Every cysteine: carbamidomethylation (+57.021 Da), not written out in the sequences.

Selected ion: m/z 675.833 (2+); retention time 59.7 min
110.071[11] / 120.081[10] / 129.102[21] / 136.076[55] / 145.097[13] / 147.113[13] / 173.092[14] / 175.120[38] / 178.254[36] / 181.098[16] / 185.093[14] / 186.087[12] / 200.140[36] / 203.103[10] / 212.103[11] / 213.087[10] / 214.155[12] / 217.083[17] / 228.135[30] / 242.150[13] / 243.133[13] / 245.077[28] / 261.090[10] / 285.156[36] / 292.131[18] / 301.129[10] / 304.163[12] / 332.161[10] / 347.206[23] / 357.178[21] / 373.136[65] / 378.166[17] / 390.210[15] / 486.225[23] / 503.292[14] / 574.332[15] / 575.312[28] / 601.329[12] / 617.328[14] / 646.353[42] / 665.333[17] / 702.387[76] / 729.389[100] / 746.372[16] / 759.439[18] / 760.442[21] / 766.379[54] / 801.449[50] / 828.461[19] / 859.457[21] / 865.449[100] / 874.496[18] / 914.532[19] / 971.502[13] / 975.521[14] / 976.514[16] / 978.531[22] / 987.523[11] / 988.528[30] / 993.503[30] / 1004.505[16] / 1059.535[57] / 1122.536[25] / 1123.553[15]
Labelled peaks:
* 175.12 = y1
* 665.33 = y5
* 766.38 = y6
* 865.45 = y7
* 978.53 = y8
* 245.08 = b2
* 373.14 = b3
* 486.23 = b4
* 601.33 = y5-CH4SO
* 801.45 = y7-CH4SO
* 914.53 = y8-CH4SO
* 217.08 = a2
Rank 1: DEQIVTTLEM(ox)R
Confidence: 98%
Other possibilities: -
Formula: C55H95N15O22S; Calculated mass: 1349.6497 Da; Explained intensity: 28%; Observed mass: 1349.651 Da; Order not shown by the fragments: D1-E2, T7-M10
Probable co-eluting peptide: YQAELEALEER, 2+, precursor 675.83. Ions: b2 292.13, y2 304.16, y5 617.33, y6 746.37, y7 859.46, y9 1059.54

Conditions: The analysed material came from Moorella thermoacetica ATCC 39073. The sample: strain: ATCC 39073. The proteins were cleaved with trypsin. Spectra were acquired by HCD fragmentation; the instrument was Orbitrap Fusion Lumos.